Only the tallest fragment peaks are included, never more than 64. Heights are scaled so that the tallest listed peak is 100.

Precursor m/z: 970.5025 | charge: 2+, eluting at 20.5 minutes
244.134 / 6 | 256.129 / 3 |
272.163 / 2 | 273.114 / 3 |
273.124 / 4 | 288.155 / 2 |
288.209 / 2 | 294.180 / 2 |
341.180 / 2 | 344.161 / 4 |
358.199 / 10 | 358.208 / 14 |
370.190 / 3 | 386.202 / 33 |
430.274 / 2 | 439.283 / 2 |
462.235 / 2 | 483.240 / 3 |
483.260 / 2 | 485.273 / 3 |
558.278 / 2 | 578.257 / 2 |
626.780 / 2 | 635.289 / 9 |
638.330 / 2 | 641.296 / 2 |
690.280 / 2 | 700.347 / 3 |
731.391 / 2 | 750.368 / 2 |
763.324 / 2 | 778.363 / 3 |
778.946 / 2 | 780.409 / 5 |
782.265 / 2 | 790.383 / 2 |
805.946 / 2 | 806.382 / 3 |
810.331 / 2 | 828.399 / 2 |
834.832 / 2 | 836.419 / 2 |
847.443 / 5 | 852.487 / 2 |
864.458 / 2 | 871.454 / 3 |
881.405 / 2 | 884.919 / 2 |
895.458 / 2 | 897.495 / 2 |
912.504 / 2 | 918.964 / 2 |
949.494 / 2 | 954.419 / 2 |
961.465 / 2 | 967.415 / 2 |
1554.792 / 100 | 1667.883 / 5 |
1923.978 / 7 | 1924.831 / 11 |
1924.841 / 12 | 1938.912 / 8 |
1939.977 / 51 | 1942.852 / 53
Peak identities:
y6: 635.289
y8 +VI: 847.443
y15: 1554.792
y16 +I: 1667.883
b3 +ASN: 273.124
b4 +I: 386.202
b5 +P: 483.260
b9: 881.405
a4: 358.208
Interpretation: ASNIPPDADVIVIGNAMSR
Confidence: fairly high, 90%
Other candidates: n/a
Modifications: none
Molecular formula: C82H138N24O28S
Precursor mass error: +3.7 ppm
Bond coverage: 6 of 18
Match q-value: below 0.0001
Protein match: UDP-N-acetylmuramate (Amuc_0681, B2UPY3)
Residues: 57-75

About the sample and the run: Species: Akkermansia muciniphila ATCC BAA-835. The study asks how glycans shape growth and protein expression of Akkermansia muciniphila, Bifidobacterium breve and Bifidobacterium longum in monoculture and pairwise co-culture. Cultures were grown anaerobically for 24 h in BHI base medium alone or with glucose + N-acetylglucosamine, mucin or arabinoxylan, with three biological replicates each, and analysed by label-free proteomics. Conditions of this sample: strain: ATCC BAA-835; treatment: monoculture; medium: BHI base medium; material: cell pellet; time: 24 h. Enzymatic digestion was performed using trypsin. The mass spectrometer used for acquisition was timsTOF Pro.